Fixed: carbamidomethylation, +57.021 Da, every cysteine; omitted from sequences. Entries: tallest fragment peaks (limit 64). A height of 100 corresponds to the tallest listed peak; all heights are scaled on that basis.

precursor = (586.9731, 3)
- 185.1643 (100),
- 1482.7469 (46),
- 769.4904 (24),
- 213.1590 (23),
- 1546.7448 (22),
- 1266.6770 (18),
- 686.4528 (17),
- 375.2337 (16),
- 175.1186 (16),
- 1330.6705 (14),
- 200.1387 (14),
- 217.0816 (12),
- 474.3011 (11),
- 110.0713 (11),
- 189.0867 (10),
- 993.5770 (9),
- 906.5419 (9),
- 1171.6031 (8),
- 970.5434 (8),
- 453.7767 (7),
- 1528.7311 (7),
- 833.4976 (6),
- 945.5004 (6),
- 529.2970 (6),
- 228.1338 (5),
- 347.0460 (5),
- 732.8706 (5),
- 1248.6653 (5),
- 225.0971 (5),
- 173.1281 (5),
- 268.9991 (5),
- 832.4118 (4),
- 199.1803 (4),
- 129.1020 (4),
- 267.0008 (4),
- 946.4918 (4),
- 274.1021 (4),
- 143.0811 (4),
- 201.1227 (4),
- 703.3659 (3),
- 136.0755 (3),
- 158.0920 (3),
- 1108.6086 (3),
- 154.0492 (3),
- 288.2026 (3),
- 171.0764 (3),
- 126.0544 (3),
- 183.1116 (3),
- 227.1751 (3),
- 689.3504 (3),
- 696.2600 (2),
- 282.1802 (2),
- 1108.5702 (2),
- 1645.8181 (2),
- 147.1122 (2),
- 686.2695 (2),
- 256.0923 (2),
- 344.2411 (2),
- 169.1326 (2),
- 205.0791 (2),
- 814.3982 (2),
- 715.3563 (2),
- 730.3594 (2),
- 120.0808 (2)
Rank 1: unassigned
Measured neutral mass: 1757.897 Da

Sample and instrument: Source organism: Saccharomycopsis capsularis. Sample details: strain: NRRL Y-17639; genotype: tRNA-Leu(CAG) deletion; material: cells; treatment: sporulation condition; medium: YM agar; time: 24 days at 25 °C. Cleavage enzyme: trypsin. Instrument of acquisition: Q Exactive. Multiply charged fragments may be listed at their singly charged m/z, since the data were charge-deconvoluted.